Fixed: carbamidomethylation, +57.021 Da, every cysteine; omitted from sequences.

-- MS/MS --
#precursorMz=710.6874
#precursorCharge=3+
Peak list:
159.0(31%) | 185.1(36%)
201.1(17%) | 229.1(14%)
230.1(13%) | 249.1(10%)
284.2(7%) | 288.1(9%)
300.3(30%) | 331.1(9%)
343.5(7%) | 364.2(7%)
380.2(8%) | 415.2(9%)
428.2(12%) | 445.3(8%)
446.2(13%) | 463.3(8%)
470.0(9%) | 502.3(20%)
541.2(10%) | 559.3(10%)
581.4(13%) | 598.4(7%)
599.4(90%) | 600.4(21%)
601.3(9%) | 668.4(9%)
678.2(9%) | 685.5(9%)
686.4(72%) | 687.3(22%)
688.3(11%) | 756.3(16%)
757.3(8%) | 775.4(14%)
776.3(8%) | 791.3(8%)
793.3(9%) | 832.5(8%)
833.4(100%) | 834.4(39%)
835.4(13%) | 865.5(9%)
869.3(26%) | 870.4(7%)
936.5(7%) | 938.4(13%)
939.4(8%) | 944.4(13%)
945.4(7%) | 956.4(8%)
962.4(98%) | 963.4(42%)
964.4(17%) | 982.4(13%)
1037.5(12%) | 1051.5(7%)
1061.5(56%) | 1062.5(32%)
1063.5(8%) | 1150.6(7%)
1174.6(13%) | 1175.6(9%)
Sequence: SAATDIFSYLVEFSPSMVR(+10)
Est. probability: 99%
Modifications: a heavy SILAC label on R19
Molecular formula: C90[13C]6H146N18[15N]4O30S
Cleavages seen: 15 of 18
Measured neutral mass: 2129.040 Da
Matched peaks:
159.0 → b2+
185.1 → y1+
284.2 → y2+
300.3 → y5++
331.1 → b4+
415.2 → y3+
428.2 → b5-H2O+
446.2 → b5+
502.3 → y4+
541.2 → b6-H2O+
559.3 → b6+
581.4 → y5-H2O+
599.4 → y5+
600.4 → y5+ isotope
668.4 → y6-H2O+
686.4 → y6+
687.3 → y6+ isotope
775.4 → b8-H2O+
776.3 → b8-H2O+ isotope
793.3 → b8+
833.4 → y7+
834.4 → y7+ isotope
938.4 → b9-H2O+
939.4 → b9-H2O+ isotope
944.4 → y8-H2O+
945.4 → y8-H2O+ isotope
956.4 → b9+
962.4 → y8+
963.4 → y8+ isotope
1051.5 → b10-H2O+
1061.5 → y9+
1062.5 → y9+ isotope
1150.6 → b11-H2O+
1174.6 → y10+
1175.6 → y10+ isotope

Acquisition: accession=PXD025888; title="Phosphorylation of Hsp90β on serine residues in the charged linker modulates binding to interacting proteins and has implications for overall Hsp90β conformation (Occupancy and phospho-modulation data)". Material from Homo sapiens was analysed. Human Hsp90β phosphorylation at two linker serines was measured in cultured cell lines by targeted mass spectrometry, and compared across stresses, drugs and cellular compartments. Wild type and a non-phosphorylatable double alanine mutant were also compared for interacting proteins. Measured on Orbitrap Fusion. Fragment tolerance: 0.5 m/z.